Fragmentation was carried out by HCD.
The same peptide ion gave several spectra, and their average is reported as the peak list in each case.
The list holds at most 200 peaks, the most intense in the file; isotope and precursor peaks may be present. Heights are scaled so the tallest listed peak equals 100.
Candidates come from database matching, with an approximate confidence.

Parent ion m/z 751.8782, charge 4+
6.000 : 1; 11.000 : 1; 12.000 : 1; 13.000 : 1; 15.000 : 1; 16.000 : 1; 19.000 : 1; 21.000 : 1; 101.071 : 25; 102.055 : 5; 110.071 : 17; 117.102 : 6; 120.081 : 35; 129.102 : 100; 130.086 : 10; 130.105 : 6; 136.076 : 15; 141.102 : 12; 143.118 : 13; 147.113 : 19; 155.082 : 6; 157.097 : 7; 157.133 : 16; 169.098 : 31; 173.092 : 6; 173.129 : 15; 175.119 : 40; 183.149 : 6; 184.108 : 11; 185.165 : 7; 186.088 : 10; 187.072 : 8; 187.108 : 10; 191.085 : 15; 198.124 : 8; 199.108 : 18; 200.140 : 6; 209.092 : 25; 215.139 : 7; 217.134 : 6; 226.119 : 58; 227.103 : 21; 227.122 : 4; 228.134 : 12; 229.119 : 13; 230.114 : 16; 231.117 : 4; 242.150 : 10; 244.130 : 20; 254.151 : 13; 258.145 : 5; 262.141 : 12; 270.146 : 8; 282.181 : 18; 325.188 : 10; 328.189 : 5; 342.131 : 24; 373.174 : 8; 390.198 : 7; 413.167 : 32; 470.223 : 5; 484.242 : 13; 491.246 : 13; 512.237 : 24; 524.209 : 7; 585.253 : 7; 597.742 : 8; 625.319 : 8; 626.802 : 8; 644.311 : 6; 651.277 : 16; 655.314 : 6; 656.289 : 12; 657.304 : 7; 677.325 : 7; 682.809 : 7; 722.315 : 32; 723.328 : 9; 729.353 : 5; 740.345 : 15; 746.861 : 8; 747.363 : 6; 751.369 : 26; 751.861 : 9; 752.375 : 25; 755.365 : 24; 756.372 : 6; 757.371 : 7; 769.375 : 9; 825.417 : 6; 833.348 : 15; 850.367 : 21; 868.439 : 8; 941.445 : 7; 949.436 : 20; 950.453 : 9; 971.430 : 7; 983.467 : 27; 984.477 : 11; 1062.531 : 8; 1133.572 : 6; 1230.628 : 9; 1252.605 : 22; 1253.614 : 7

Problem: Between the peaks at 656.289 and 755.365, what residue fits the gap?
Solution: The spacing comes out at 99.076. That corresponds to valine (V), residue mass 99.068.

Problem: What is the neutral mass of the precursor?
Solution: 3003.484 Da, found by subtracting 1.00728 from the m/z and multiplying the difference by 4.

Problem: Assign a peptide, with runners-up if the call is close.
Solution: DKPEDAVLDVQGIATVTPAIVQAC[Carbamidomethyl]TQDK + a sodium ion in place of a proton (+21.982 Da) (site open)
Conf.: 99%
Not ruled out: none close

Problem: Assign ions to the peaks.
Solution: immonium Q 101.071, immonium E 102.055, y1-H2O 129.102, y1-NH3 130.086, y1-H2O iso1 130.105, y1 147.113, b2-H2O 226.119, b2-NH3 227.103, b2-H2O iso1 227.122, int. GIA 242.150, b2 244.130, y2 262.141, int. TPA 270.146, int. PAI 282.181, int. PED 342.131, y3-NH3 373.174, y3 390.198, int. PEDA 413.167, b4 470.223, y4 491.246, int. PEDAV 512.237, b5 585.253, int. PEDAVL 625.319, y5 651.277, b6 656.289, y6 722.315, y6 iso1 723.328, b7 755.365, b7 iso1 756.372, y7-NH3 833.348, y7 850.367, b8 868.439, y8 949.436, y8 iso1 950.453, y9 1062.531, y10 1133.572, y11 1230.628

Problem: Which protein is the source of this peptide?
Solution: Acid stress chaperone HdeA (hdeA, P0AES9), residues 64 to 91.

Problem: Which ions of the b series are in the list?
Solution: b2, b4, b5, b6, b7 and b8.